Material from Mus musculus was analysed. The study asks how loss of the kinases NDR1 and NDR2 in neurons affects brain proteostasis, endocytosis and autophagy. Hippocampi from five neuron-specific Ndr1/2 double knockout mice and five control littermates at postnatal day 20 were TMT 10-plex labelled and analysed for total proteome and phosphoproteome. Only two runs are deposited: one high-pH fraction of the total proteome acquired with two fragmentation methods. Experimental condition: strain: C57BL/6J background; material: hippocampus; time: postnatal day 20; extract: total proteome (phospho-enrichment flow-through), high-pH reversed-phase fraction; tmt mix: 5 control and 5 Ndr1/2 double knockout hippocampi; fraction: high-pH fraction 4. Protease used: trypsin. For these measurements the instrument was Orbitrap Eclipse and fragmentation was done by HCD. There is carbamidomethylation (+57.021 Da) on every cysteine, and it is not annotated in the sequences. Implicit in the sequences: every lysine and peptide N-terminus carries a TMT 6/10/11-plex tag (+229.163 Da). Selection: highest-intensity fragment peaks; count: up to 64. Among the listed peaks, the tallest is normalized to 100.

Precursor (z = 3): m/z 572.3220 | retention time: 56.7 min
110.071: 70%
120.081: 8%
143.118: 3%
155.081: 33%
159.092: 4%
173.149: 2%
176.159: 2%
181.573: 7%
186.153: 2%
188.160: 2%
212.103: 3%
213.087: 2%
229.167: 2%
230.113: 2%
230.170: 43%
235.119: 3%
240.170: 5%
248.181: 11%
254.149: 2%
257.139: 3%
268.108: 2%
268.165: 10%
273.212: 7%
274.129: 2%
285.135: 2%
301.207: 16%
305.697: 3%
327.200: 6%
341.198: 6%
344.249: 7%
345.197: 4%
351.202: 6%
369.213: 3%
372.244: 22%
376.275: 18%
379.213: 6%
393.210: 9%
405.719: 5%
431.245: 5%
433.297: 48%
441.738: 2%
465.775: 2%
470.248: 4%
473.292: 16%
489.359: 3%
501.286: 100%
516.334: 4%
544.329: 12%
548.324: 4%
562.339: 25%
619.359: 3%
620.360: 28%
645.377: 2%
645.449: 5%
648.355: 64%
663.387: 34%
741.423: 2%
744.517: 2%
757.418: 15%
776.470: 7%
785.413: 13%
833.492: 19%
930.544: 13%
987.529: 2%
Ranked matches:
#1 AAEFHPGLTEGK | almost certain, 99%
Formula: C72[13C]8H125N17[15N]2O22; Explained intensity: 85%; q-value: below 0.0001; Order taken from the database: none
Peak labels: 110.071 (imm H) | 120.081 (imm F) | 155.081 (int. PG) | 230.170 (whole tag) | 235.119 (int. HP) | 257.139 (int. FH-CO) | 268.165 (int. PGL) | 273.212 (a1) | 285.135 (int. FH) | 301.207 (b1) | 344.249 (a2) | 369.213 (int. PGLT) | 372.244 (b2) | 376.275 (y1) | 393.210 (b5++) | 433.297 (y2) | 441.738 (b6++) | 465.775 (y7++) | 470.248 (b7++) | 473.292 (a3) | 501.286 (b3) | 544.329 (y3-H2O) | 562.339 (y3) | 620.360 (a4) | 645.377 (y4-H2O) | 648.355 (b4) | 663.387 (y4) | 757.418 (a5) | 776.470 (y5) | 785.413 (b5) | 833.492 (y6) | 930.544 (y7)